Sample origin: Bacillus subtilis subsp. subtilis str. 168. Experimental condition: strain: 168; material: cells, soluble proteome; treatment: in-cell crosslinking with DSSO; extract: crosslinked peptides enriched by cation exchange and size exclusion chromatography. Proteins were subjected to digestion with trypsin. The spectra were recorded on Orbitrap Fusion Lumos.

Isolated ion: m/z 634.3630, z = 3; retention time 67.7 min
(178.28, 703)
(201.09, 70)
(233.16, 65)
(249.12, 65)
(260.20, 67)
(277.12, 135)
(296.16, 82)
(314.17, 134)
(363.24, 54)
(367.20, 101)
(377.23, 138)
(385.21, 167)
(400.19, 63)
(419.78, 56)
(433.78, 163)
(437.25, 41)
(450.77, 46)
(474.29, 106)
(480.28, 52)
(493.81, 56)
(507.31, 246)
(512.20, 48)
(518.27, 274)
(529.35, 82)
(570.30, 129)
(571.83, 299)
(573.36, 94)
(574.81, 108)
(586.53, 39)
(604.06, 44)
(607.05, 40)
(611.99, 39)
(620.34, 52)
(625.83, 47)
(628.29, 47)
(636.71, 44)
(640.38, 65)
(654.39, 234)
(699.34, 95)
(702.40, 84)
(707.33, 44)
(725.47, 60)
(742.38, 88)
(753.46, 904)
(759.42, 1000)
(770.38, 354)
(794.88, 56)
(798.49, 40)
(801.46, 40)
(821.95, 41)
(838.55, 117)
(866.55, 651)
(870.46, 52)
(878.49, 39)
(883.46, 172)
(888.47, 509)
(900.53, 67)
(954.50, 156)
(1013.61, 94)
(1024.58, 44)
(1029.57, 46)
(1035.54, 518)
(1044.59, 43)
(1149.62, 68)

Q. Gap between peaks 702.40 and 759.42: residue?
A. The separation is 57.02, consistent with glycine (G) at residue mass 57.02.

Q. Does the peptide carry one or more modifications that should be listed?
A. None.

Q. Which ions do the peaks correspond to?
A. y2 (260.20), y4 (474.29), y5 (573.36), y6 (702.40), y7 (759.42), y8 (888.47), y9 (1035.54), y9^2 (518.27), y10^2 (574.81), b6 (654.39), b7 (753.46), b7^2 (377.23), b8 (866.55), b8^2 (433.78), b9 (1013.61), b9^2 (507.31), b10^2 (571.83), y8-H2O (870.46), a7 (725.47), a8 (838.55), int FE-CO (249.12), int FE (277.12), int VDV (314.17)

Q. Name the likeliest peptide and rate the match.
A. LIRDGVVIFEGEVDVLK, 0.99

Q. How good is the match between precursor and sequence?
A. From the calculated m/z, 634.3629, an error of +0.1 ppm follows.

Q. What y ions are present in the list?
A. y2, y4, y5, y6, y7, y8, y9 and y10.